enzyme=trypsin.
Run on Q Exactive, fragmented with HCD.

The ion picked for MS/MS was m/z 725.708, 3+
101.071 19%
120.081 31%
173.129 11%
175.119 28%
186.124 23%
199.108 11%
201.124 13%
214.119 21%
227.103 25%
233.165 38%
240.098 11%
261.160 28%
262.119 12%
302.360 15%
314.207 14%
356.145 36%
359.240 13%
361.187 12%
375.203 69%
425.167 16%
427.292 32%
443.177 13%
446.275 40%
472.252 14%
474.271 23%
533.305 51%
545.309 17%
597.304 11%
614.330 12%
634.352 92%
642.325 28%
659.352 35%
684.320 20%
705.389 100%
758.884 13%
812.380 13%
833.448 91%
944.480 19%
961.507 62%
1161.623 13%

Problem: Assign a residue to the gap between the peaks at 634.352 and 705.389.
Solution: gap=71.037; residue=alanine (A); residue mass=71.037

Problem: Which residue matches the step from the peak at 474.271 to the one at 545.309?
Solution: Observed difference: 71.038. Matching residue: alanine (A). Residue mass: 71.037.

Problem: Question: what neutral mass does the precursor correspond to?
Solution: Mass (neutral) 2174.102 Da, computed as (m/z − 1.00728) × 3.

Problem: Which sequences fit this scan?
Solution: LFNVANPEESLQQATSSALR
Confidence: confident, 99%

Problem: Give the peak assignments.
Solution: imm(Q) = 101.071, imm(F) = 120.081, internal SL-CO = 173.129, y1 = 175.119, internal NV-CO = 186.124, internal PE-CO = 199.108, internal SL = 201.124, internal NV = 214.119, internal PE = 227.103, a2 = 233.165, b2 = 261.160, internal FN = 262.119, internal PEE = 356.145, y3 = 359.240, internal FNV = 361.187, b3 = 375.203, internal PEES = 443.177, y4 = 446.275, y9-H2O++ = 472.252, b4 = 474.271, y5 = 533.305, b5 = 545.309, y6 = 634.352, b6-NH3 = 642.325, b6 = 659.352, internal PEESLQ = 684.320, y7 = 705.389, y14++ = 758.884, y8 = 833.448, y9-NH3 = 944.480, y9 = 961.507, y11 = 1161.623

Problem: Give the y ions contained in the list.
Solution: y1, y3, y4, y5, y6, y7, y8, y9, y11 and y14.

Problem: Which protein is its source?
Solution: Protein HflK (hflK, A0A378K252), residues 151 to 170.